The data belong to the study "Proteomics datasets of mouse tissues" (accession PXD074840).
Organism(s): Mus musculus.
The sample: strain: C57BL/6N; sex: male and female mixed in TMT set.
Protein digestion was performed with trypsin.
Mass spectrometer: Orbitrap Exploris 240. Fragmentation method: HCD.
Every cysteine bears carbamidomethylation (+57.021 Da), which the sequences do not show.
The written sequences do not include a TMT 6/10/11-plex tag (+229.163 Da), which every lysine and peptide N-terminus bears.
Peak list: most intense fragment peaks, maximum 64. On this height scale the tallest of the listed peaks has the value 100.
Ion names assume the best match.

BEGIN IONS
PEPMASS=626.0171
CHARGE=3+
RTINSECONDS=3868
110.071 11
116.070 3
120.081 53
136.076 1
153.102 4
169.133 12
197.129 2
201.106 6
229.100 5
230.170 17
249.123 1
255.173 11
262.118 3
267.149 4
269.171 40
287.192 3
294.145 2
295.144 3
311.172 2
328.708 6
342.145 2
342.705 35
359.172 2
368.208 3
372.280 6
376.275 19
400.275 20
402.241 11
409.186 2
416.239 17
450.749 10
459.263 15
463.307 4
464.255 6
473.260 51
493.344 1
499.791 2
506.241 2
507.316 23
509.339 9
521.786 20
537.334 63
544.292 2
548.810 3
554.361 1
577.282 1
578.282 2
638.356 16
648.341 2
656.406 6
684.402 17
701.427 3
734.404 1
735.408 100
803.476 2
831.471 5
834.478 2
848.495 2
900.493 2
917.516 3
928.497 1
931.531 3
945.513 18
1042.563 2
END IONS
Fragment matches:
376.28 → y1
507.32 → y2
638.36 → y3
735.41 → y4
368.21 → y4(2+)
834.48 → y5
931.53 → y6
287.19 → b1
400.28 → b2
537.33 → b3
269.17 → b3(2+)
684.40 → b4
342.71 → b4(2+)
831.47 → b5
416.24 → b5(2+)
945.51 → b6
473.26 → b6(2+)
1042.56 → b7
521.79 → b7(2+)
311.17 → y3-NH3(2+)
464.26 → b6-H2O(2+)
372.28 → a2
509.34 → a3
656.41 → a4
803.48 → a5
917.52 → a6
169.13 → internal-PV-CO
197.13 → internal-PV
201.11 → internal-PM-CO
229.10 → internal-PM
262.12 → internal-FN
267.15 → internal-FF-CO
295.14 → internal-FF
359.17 → internal-FNP
409.19 → internal-FFN
506.24 → internal-FFNP
110.07 → imm(H)
120.08 → imm(F)
230.17 → intact tag
Sequences that fit:
  GLHFFNPVPMMK	firm, 99%
PTMs: only the fixed ones | Molecular formula: C83[13C]8H140N18[15N]2O18S2 | Calculated monoisotopic mass: 1875.0305 Da | Explained intensity: 87% | Cleavages seen: 11 of 11 | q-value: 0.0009 | Protein: Hydroxyacyl-coenzyme A dehydrogenase, mitochondrial (Hadh, Q61425) | Observed mass: 1875.029 Da